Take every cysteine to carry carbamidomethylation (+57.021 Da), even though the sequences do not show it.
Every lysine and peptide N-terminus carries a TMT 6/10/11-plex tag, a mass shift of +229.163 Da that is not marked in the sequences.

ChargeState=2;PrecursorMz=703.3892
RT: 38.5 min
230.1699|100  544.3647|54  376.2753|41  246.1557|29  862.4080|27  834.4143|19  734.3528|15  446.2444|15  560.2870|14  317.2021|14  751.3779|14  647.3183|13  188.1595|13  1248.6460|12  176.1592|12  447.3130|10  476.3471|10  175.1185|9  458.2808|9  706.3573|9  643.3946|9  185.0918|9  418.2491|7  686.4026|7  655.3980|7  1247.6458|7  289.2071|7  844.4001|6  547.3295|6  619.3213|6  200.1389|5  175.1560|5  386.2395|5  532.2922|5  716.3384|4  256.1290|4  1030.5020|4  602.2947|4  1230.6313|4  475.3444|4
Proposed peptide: SENSSQPAK
Assignment confidence: 0.99
Elemental formula: C53[13C]8H102N14[15N]2O21
Precursor mass error: +1.7 ppm
Matched intensity: 68%
Backbone bonds with an ion: 8 of 8
Stretches of unproven order: none
Ion assignments: 230.1699 -> cleaved tag, 289.2071 -> a1, 317.2021 -> b1, 376.2753 -> y1, 418.2491 -> a2, 446.2444 -> b2, 447.3130 -> y2, 532.2922 -> a3, 544.3647 -> y3, 560.2870 -> b3, 619.3213 -> a4, 647.3183 -> b4, 655.3980 -> y4-NH3, 706.3573 -> a5, 716.3384 -> b5-H2O, 734.3528 -> b5, 834.4143 -> a6, 844.4001 -> b6-H2O, 862.4080 -> b6, 1030.5020 -> b8

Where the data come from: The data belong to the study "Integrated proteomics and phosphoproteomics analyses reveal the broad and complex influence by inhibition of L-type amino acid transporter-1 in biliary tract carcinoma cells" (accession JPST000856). Species: Homo sapiens. Experimental condition: strain: KKU-213; material: biliary tract cancer cells; extract: whole proteome. The proteins had been digested by trypsin. MS used: Q Exactive.